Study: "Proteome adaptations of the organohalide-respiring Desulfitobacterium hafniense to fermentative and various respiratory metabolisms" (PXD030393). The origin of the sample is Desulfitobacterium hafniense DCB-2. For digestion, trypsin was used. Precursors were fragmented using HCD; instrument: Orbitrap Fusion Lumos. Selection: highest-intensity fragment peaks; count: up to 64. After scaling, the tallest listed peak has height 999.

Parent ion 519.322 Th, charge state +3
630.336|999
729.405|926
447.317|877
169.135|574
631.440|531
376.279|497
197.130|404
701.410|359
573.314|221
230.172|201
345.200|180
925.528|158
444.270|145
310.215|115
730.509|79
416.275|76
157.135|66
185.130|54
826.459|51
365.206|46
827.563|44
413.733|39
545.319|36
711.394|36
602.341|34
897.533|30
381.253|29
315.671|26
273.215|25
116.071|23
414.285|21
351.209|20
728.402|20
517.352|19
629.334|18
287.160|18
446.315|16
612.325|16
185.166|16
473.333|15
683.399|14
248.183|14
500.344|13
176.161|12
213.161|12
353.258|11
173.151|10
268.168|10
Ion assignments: internal LA-CO at 157.14, internal VP-CO at 169.14, internal LA at 185.13, internal VL-CO at 185.17, internal VP at 197.13, internal VL at 213.16, whole tag at 230.17, internal PVL at 310.22, b1 at 345.20, y1 at 376.28, internal PVLA at 381.25, y6^2 at 414.29, a2 at 416.28, b2 at 444.27, y2 at 447.32, y3-H2O at 500.34, a3 at 545.32, b3 at 573.31, a4 at 602.34, b4-H2O at 612.33, b4 at 630.34, y4 at 631.44, a5 at 701.41, b5-H2O at 711.39, b5 at 729.41, y5 at 730.51, b6 at 826.46, y6 at 827.56, a7 at 897.53, b7 at 925.53
Candidates:
  [TMT6plex]-DVEGVPVLAAK[TMT6plex] (confidence 99%)
Mods: a TMT 6/10/11-plex tag on the N-terminus and a TMT 6/10/11-plex tag on K11
Molecular formula: C65[13C]8H124N14[15N]2O20
Explained intensity: 95%
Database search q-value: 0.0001
Protein: Alanine--tRNA ligase (alaS, Q24UT2)
Position in protein: 766-776
Protein's organism: Desulfitobacterium hafniense
Precursor neutral mass: 1554.944 Da